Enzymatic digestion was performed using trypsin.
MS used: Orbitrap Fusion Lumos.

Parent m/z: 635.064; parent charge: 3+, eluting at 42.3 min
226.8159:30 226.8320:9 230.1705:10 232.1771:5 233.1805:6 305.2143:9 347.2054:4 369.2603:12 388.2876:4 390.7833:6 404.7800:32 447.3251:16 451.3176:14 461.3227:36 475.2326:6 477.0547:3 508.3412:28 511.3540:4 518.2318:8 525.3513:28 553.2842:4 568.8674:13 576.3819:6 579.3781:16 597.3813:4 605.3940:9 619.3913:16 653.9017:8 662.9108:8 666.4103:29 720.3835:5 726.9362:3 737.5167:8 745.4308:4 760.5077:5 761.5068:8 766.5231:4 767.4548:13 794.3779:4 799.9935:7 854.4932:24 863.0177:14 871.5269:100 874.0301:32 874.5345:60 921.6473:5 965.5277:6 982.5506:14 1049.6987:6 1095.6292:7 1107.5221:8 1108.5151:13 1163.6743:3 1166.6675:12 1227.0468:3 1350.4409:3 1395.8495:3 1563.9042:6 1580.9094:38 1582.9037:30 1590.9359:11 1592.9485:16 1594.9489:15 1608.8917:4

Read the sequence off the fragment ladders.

At charge 3+, a precursor m/z of 635.064 gives a neutral mass of 1902.170 Da.

y ions: C-terminus first, starting mass water plus a proton (19.018):
y1 451.3176: +432.2998 = K(+304.21)
y2 508.3412: +57.0236 = G
y3 579.3781: +71.0369 = A
y4 666.4103: +87.0322 = S
y5 767.4548: +101.0445 = T
y6 854.4932: +87.0384 = S
y7 982.5506: +128.0574 = Q
y8 1095.6292: +113.0786 = L/I
y9 1166.6675: +71.0383 = A
Mass difference, last y ion to MH+: 736.51 = K(+304.21) with the terminal +304.21

We read the b series from the N-terminus, starting from a proton (1.007):
b1 737.5167: +736.5094 = K(+304.21) with the terminal +304.21
b3 921.6473: +184.1306 = tentatively A + L/I, order unknown
b4 1049.6987: +128.0514 = Q
b? 1395.8495: +346.1508 = a stretch of undetermined residues
Taking water and the last b ion from MH+ leaves 489.32 = tentatively G + K(+304.21), order unknown

The matched peptide reads (tmtpro)-K(tmtpro)AIQSTSAGK(tmtpro) and has a calculated mass of 1902.172 Da. The mass differences alone cannot distinguish L from I.

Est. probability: 0.99
Fragment matches:
305.2143  whole tag
369.2603  b1 2+
404.7800  b2 2+
451.3176  y1
461.3227  b3 2+
508.3412  y2
525.3513  b4 2+
568.8674  b5 2+
579.3781  y3
619.3913  b6 2+
653.9017  b7-H2O 2+
662.9108  b7 2+
666.4103  y4
726.9362  b9 2+
737.5167  b1
767.4548  y5
854.4932  y6
921.6473  b3
965.5277  y7-NH3
982.5506  y7
1049.6987  b4
1095.6292  y8
1166.6675  y9
1395.8495  b8